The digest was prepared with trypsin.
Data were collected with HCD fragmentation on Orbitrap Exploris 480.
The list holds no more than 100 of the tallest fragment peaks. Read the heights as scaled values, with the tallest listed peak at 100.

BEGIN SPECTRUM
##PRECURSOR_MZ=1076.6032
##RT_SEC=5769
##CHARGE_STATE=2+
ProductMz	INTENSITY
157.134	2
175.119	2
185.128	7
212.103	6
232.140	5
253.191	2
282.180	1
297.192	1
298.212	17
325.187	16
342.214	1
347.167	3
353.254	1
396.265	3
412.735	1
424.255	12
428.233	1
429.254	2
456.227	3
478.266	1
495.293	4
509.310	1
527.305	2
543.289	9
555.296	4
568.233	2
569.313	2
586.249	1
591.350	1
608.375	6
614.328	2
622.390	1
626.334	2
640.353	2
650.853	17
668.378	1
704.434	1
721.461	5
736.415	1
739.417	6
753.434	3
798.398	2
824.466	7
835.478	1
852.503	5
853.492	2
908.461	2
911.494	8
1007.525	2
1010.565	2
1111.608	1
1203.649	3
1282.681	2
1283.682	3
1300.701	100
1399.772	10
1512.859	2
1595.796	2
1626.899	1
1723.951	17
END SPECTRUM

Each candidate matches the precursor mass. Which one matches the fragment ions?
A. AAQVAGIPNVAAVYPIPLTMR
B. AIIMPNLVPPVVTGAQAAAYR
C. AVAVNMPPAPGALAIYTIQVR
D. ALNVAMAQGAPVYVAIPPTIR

AIIMPNLVPPVVTGAQAAAYR (B). Tally of matched b and y ions: 1 for A, 16 for B, 1 for C and 2 for D.

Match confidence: very high
Matched peaks: a2+ = 157.134, y1+ = 175.119, b2+ = 185.128, internal PN = 212.103, b3+ = 298.212, internal PNL = 325.187, internal PNLV = 424.255, b4+ = 429.254, internal IMPN = 456.227, b6+ = 640.353, y13++ = 650.853, b7+ = 753.434, b8-NH3+ = 835.478, b8+ = 852.503, y9+ = 908.461, y10+ = 1007.525, y12+ = 1203.649, y13-H2O+ = 1282.681, y13-NH3+ = 1283.682, y13+ = 1300.701, y14+ = 1399.772, y15+ = 1512.859, y16+ = 1626.899, y17+ = 1723.951